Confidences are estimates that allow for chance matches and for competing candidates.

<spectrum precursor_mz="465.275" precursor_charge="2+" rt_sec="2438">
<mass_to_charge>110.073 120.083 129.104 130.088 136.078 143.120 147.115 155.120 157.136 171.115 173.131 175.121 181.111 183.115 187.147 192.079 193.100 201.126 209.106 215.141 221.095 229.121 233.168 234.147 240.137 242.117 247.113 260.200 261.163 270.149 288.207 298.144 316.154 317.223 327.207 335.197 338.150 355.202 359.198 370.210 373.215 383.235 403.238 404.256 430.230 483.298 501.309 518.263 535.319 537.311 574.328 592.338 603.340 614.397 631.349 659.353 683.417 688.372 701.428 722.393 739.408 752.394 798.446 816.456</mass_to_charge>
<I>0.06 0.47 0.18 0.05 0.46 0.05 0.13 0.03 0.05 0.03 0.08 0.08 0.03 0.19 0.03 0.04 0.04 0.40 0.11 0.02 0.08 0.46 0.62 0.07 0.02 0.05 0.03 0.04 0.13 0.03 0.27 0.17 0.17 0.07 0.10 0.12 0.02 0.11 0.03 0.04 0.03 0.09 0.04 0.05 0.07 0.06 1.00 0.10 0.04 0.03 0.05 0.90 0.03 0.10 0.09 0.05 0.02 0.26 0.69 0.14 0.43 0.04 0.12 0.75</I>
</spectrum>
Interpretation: IDSLPSGLK - 0.99
Mods: none | Backbone bonds with an ion: 8 of 8 | Measured neutral mass: 928.535 Da
Explained peaks: 147.115: y_1, 260.200: y_2, 317.223: y_3, 404.256: y_4, 501.309: y_5, 614.397: y_6, 701.428: y_7, 816.456: y_8, 229.121: b_2, 316.154: b_3, 129.104: y_1-H2O, 130.088: y_1-NH3, 483.298: y_5-H2O, 683.417: y_7-H2O, 798.446: y_8-H2O, 298.144: b_3-H2O, 201.126: a_2, 143.120: int. GL-CO, 171.115: int. GL, 242.117: int. PSG, 355.202: int. LPSG

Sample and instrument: Sample conditions: material: bacterial cells; medium: meat simulation medium; time: exponential growth phase. The peptides come from proteins digested with trypsin. How were the spectra acquired? On Q Exactive HF-X, using HCD.